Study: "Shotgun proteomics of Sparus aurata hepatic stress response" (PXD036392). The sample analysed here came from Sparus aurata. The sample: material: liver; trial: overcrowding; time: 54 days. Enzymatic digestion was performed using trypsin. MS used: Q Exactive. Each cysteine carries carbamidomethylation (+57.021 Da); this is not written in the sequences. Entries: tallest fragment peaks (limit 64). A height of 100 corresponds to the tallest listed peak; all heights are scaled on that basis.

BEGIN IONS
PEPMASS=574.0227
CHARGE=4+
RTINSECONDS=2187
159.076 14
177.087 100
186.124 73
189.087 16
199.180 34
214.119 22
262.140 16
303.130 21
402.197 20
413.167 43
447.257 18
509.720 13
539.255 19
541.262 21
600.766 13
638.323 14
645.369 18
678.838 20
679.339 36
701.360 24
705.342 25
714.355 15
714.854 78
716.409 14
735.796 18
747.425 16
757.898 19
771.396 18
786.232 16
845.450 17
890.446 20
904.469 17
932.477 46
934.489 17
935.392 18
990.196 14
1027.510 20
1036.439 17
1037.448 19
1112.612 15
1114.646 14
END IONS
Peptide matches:
1. LLKPGEEPTEYTDDEEGKDK (90%)
Bonds covered: 5 of 19
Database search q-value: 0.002
Organism: Sparus aurata
Residues whose order the peaks leave open: L1-Y11, G17-K18, D19-K20
Fragment assignments:
mz,ion
199.180,a2
262.140,y2
447.257,y4
509.720,y9-H2O++
705.342,y6
935.392,y8
1036.439,y9
1037.448,y9 isotope